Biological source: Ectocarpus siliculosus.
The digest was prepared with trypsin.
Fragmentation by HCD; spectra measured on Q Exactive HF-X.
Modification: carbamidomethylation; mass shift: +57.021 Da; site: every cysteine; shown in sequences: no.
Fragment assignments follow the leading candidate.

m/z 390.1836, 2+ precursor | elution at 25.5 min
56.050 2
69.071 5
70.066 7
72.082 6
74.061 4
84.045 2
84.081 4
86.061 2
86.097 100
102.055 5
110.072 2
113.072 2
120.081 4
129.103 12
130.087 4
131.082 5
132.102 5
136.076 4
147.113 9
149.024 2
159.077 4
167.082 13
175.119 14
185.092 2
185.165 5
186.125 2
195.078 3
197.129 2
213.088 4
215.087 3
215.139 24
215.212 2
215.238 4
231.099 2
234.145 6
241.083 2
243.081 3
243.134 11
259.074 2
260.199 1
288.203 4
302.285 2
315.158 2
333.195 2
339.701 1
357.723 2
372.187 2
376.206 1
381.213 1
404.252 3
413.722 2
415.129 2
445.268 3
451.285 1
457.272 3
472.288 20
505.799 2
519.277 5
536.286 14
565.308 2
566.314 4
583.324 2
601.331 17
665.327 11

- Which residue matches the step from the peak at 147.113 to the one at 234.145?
  The peaks are 87.032 apart, matching serine (S) with residue mass 87.032.

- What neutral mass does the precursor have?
  From (m/z − 1.00728) × 2 we get 778.353 Da.

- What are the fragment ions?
  147.113 [y1 +K], 234.145 [y2 +S], 404.252 [y4 +GL], 519.277 [y5 +D], 129.103 [y1-H2O], 130.087 [y1-NH3], 243.081 [b2-H2O], 415.129 [b4-H2O], 102.055 [a1], 84.045 [Imm-E-H2O], 84.081 [Imm-K-NH3], 86.097 [Imm-L/I]

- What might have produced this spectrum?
  EMDGLSK (high)

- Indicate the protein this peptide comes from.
  GOLD domain-containing protein (Esi_0149_0033, D7FKV3), residues 179 to 185.

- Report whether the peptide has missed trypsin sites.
  No missed sites.

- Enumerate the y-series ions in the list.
  y1, y2, y4 and y5.